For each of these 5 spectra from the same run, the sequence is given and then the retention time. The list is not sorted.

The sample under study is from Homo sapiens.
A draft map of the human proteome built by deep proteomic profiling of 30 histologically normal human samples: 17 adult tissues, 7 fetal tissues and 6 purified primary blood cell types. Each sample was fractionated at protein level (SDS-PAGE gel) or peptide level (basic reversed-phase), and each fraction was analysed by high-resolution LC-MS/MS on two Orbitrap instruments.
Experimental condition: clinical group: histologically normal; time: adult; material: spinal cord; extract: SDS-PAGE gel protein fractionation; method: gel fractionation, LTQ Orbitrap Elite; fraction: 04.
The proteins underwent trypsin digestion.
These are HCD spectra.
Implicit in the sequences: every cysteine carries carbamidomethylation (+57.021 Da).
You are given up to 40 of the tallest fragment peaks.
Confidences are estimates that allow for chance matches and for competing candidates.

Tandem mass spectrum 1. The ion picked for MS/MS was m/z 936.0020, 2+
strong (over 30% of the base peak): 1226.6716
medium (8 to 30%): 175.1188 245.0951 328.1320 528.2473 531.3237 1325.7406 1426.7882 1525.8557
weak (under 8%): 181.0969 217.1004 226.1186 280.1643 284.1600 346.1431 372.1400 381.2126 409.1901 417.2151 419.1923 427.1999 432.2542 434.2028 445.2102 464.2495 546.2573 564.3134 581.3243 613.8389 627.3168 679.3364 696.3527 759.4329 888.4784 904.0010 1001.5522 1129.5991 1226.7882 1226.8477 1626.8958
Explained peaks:
175.1188 y1
432.2542 y4
531.3237 y5
759.4329 y7
888.4784 y8
1001.5522 y9
1226.6716 y11
613.8389 y11^2
1325.7406 y12
1426.7882 y13
1525.8557 y14
1626.8958 y15
245.0951 b2
346.1431 b3
445.2102 b4
546.2573 b5
181.0969 b2-CH4SO
328.1320 b3-H2O
381.2126 b4-CH4SO
427.1999 b4-H2O
528.2473 b5-H2O
581.3243 b6-CH4SO
627.3168 b6-H2O
217.1004 a2
417.2151 a4
904.0010 p-CH4SO^2
226.1186 int PQ
696.3527 int PQLELD
Candidate: M(ox)PTVTVPQLELDVGLSR - 99%
Retention time: 78.0 min

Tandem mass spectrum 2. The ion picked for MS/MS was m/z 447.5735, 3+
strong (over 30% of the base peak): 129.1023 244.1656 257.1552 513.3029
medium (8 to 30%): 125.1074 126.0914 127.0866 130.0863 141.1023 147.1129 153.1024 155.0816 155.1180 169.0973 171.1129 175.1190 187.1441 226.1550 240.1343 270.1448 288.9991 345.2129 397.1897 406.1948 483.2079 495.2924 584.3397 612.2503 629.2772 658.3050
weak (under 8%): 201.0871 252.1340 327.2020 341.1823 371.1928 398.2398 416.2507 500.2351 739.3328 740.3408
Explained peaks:
147.1129 y1
244.1656 y2
345.2129 y3
416.2507 y4
513.3029 y5
257.1552 y5^2
584.3397 y6
171.1129 b1
371.1928 b3
500.2351 b4
629.2772 b5
129.1023 y1-H2O
130.0863 y1-NH3
226.1550 y2-H2O
327.2020 y3-H2O
398.2398 y4-H2O
495.2924 y5-H2O
483.2079 b4-NH3
612.2503 b5-NH3
740.3408 b6-NH3
406.1948 b7-NH3^2
141.1023 int AP-CO
169.0973 int AP
201.0871 int AE
240.1343 int APA
252.1340 int PAT-H2O
270.1448 int PAT
341.1823 int APAT
Candidate: (ac)-KAEEEKAPATPK - 99%
Retention time: 17.8 min

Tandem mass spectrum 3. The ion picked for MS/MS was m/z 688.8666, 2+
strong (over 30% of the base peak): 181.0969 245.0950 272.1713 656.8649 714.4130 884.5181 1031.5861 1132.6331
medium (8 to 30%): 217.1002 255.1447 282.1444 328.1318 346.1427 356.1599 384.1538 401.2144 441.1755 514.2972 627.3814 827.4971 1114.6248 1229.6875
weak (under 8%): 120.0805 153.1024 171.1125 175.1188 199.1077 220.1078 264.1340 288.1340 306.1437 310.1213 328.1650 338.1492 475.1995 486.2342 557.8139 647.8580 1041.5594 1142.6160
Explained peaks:
175.1188 y1
272.1713 y2
401.2144 y3
514.2972 y4
627.3814 y5
714.4130 y6
827.4971 y7
884.5181 y8
1031.5861 y9
1132.6331 y10
1229.6875 y11
245.0950 b2
346.1427 b3
255.1447 y2-NH3
1114.6248 y10-H2O
557.8139 y10-H2O^2
181.0969 b2-CH4SO
282.1444 b3-CH4SO
328.1318 b3-H2O
475.1995 b4-H2O
486.2342 b5-CH4SO
1041.5594 b10-CH4SO
217.1002 a2
656.8649 p-CH4SO^2
171.1125 int GL
199.1077 int PT
288.1340 int TFG-H2O
306.1437 int TFG
120.0805 imm F
Candidate: M(ox)PTFGLSLLEPR - 99%
Retention time: 79.3 min

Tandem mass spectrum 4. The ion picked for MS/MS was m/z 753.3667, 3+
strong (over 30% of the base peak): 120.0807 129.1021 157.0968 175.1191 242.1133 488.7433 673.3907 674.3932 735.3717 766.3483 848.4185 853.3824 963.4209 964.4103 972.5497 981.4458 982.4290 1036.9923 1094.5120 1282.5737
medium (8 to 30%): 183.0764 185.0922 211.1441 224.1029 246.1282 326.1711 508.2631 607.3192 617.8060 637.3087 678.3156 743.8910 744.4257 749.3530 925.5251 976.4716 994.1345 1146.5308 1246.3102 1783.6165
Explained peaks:
175.1191 y1
508.2631 y3
637.3087 y4
766.3483 y5
853.3824 y6
981.4458 y7
1094.5120 y8
1282.5737 y10
242.1133 b2
678.3156 b6
749.3530 b7
848.4185 b8
976.4716 b9
488.7433 b9^2
246.1282 y3-NH3^2
963.4209 y7-H2O
964.4103 y7-NH3
224.1029 b2-H2O
1146.5308 b11-H2O
120.0807 imm F
Candidate: (ac)-AQLEGHAVQSTLQSEEWFR - 99%
Retention time: 72.0 min

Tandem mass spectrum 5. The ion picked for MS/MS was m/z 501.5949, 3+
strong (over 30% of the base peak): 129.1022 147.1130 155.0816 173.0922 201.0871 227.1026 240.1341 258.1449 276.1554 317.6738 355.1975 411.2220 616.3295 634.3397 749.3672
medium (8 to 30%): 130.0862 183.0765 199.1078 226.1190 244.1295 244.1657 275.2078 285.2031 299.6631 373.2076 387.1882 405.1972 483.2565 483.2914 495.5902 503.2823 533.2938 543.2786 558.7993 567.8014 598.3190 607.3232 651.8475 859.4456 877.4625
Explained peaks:
147.1130 y1
276.1554 y2
405.1972 y3
533.2938 y4
634.3397 y5
317.6738 y5^2
749.3672 y6
877.4625 y7
503.2823 y8^2
567.8014 y9^2
616.3295 y10^2
411.2220 y10^3
651.8475 y11^2
201.0871 b2
129.1022 y1-H2O
130.0862 y1-NH3
258.1449 y2-H2O
387.1882 y3-H2O
859.4456 y7-H2O
558.7993 y9-H2O^2
607.3232 y10-H2O^2
183.0765 b2-H2O
173.0922 a2
244.1295 a3
495.5902 p-H2O^3
199.1078 int PE-CO
227.1026 int PE
240.1341 int AAP
355.1975 int PEK
483.2914 int PEKK
598.3190 int PEKKD
Candidate: EAAPEKKDTKEEK - 99%
Retention time: 9.1 min